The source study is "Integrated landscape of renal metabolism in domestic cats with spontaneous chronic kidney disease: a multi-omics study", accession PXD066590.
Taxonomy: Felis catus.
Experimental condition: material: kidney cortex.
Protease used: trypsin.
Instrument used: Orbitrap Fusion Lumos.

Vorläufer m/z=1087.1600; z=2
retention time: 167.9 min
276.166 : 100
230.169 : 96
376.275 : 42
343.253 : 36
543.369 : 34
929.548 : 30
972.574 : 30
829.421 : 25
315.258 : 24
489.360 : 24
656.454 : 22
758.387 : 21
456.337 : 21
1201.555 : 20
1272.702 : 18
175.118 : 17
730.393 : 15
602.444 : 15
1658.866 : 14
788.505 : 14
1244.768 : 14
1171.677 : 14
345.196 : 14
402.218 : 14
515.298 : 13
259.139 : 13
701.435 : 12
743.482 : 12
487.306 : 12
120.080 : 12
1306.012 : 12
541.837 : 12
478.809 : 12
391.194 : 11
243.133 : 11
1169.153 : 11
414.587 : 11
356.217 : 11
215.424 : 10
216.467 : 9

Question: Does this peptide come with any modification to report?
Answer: Yes. Reportable: a TMT 6/10/11-plex tag on the N-terminus and a TMT 6/10/11-plex tag on K16.

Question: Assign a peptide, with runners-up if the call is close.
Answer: (+229.16)-ILSISADIETIGEILK(+229.16)
Probability: 0.99

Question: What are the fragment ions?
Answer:
  230.169 cleaved tag
  315.258 a1
  343.253 b1
  356.217 internal EIL
  376.275 y1
  456.337 b2
  489.360 y2
  543.369 b3
  602.444 y3
  656.454 b4
  743.482 b5
  788.505 y5
  929.548 b7
  1171.677 b9
  1244.768 y9
  1272.702 b10

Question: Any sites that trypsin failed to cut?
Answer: None.

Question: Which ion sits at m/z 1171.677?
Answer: What appears at m/z 1171.677 is b9, namely the first 9 residues (ILSISADIE), charge 1+.

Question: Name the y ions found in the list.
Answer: y1, y2, y3, y5 and y9.